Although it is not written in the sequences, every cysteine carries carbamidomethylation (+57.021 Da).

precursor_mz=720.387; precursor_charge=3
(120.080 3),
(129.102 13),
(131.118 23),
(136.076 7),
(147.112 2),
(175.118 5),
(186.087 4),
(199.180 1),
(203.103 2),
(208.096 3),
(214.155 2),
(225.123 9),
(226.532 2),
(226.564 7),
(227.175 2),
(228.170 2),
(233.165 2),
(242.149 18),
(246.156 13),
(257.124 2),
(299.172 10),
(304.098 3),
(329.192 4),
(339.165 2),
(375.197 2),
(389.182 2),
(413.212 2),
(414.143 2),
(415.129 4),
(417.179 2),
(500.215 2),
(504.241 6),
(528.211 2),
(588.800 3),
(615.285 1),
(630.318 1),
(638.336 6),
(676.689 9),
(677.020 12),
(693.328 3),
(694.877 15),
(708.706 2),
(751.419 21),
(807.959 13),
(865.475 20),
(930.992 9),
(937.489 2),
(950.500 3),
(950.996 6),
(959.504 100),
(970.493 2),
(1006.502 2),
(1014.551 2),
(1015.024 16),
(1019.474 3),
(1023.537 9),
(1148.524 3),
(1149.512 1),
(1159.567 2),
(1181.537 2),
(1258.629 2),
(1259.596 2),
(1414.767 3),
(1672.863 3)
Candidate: IQGMDIIIVTTAKRDEEAR
Est. probability: 99%
Formula: C91H159N27O31S
Intensity explained: 70%
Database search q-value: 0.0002
Protein: Large ribosomal subunit protein uL5 (rplE, H9UD85)
Measured neutral mass: 2158.139 Da
Residues the ladder does not order: T10-D15
Annotated peaks: {"175.12": "y1", "246.16": "y2", "375.20": "y3", "504.24": "y4", "588.80": "y10++", "638.34": "y11++", "694.88": "y12++", "751.42": "y13++", "807.96": "y14++", "865.48": "y15++", "930.99": "y16++", "959.50": "y17++", "1023.54": "y18++", "242.15": "b2", "299.17": "b3", "1159.57": "y10-NH3", "1258.63": "y11-NH3", "950.50": "y17-H2O++", "951.00": "y17-NH3++", "1015.02": "y18-NH3++", "225.12": "b2-NH3", "528.21": "b5-NH3", "214.16": "a2", "186.09": "QG internal", "199.18": "II-CO internal", "203.10": "TT internal", "227.18": "II internal", "304.10": "GMD internal", "417.18": "GMDI internal"}

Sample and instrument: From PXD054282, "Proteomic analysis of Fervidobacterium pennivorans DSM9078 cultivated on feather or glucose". The specimen is from Fervidobacterium pennivorans DSM 9078. Proteolytic enzyme: trypsin. MS/MS acquired on Orbitrap Exploris 480.